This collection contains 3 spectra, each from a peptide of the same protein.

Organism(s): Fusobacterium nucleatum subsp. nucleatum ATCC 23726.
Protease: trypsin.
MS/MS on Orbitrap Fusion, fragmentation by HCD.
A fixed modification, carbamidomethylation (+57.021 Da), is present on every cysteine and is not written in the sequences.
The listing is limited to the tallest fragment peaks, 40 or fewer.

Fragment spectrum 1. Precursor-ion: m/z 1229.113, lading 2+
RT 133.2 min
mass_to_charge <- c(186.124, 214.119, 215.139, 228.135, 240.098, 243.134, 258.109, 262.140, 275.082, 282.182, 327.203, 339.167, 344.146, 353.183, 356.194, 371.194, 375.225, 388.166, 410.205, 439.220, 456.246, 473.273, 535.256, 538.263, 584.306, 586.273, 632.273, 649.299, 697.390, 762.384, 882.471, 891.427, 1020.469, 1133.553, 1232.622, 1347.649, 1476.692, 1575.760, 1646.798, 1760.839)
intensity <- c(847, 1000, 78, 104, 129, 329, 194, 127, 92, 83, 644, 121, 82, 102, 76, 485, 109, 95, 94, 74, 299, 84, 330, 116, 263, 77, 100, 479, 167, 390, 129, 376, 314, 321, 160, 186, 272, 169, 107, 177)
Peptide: NVIEQINAVEDVLEELNCLDK (0.99)
Peak identities:
- 186.12: a2
- 214.12: b2
- 215.14: internal-IE-28
- 228.14: internal-IN
- 240.10: internal-EQ-18
- 243.13: internal-IE
- 258.11: internal-EQ
- 262.14: y2
- 275.08: internal-NC
- 327.20: b3
- 344.15: internal-VED
- 353.18: internal-IEQ-18
- 356.19: internal-QIN
- 371.19: internal-IEQ
- 375.23: y3
- 388.17: internal-LNC
- 439.22: b4-17
- 456.25: b4
- 535.26: y4
- 584.31: b5
- 632.27: y5-17
- 649.30: y5
- 697.39: b6
- 762.38: y6
- 882.47: b8
- 891.43: y7
- 1020.47: y8
- 1133.55: y9
- 1232.62: y10
- 1347.65: y11
- 1476.69: y12
- 1575.76: y13
- 1646.80: y14
- 1760.84: y15

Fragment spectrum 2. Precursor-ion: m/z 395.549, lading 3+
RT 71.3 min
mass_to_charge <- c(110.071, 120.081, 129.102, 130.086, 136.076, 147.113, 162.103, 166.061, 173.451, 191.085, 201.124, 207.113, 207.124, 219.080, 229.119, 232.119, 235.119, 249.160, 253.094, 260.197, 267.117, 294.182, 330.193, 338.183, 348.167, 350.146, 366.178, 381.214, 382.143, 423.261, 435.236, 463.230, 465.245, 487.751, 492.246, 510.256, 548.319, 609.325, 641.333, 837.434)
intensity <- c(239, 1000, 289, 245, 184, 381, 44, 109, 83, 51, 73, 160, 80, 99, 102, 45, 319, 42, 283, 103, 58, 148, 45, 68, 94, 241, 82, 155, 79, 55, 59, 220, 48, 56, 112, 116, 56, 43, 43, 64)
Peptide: LPHDLVESFK (0.99)
Peak identities:
- 110.07: imm. H
- 120.08: imm. F
- 129.10: y1-18
- 130.09: y1-17
- 147.11: y1
- 201.12: internal-DL-28
- 207.12: internal-PH-28
- 229.12: internal-DL
- 232.12: b4^2+
- 235.12: internal-PH
- 253.09: internal-HD
- 294.18: y2
- 330.19: b3-18
- 350.15: internal-PHD
- 366.18: internal-HDL
- 381.21: y3
- 435.24: a4
- 463.23: b4
- 465.25: internal-HDLV
- 487.75: y8^2+
- 492.25: y4-18
- 510.26: y4
- 609.33: y5
- 837.43: y7

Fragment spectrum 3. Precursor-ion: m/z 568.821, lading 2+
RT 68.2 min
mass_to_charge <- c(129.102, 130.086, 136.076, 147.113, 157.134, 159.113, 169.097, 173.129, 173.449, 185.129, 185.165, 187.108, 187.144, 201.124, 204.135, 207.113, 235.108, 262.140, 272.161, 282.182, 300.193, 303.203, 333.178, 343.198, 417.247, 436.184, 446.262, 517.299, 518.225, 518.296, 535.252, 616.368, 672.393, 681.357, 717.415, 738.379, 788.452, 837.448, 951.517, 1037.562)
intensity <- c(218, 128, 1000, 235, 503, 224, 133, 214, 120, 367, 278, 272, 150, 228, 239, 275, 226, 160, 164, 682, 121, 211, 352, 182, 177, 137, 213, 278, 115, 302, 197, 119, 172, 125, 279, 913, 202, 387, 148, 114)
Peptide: VSLVGYTNVGK (0.99)
Peak identities:
- 129.10: y1-18
- 130.09: y1-17
- 136.08: imm. Y
- 147.11: y1
- 159.11: a2
- 169.10: b2-18
- 173.13: internal-SL-28
- 187.11: b2
- 201.12: internal-SL
- 204.14: y2
- 282.18: b3-18
- 300.19: b3
- 303.20: y3
- 417.25: y4
- 436.18: internal-GYTN
- 518.30: y5
- 681.36: y6
- 738.38: y7
- 837.45: y8
- 1037.56: y10
Probably co-isolated: LAYATVAIADK/2 at m/z 568.32, with b2 185.13, y2 262.14, y3 333.18, y4 446.26, y5 517.30, y6 616.37, y7 717.42, y8 788.45, y9 951.52

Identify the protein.
GTPase HflX (hflX, D5RDR1).

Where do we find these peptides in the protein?
VSLVGYTNVGK (363-373), LPHDLVESFK (432-441), NVIEQINAVEDVLEELNCLDK (463-483).

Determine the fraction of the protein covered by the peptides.
They cover 42 of 600 residues (7%).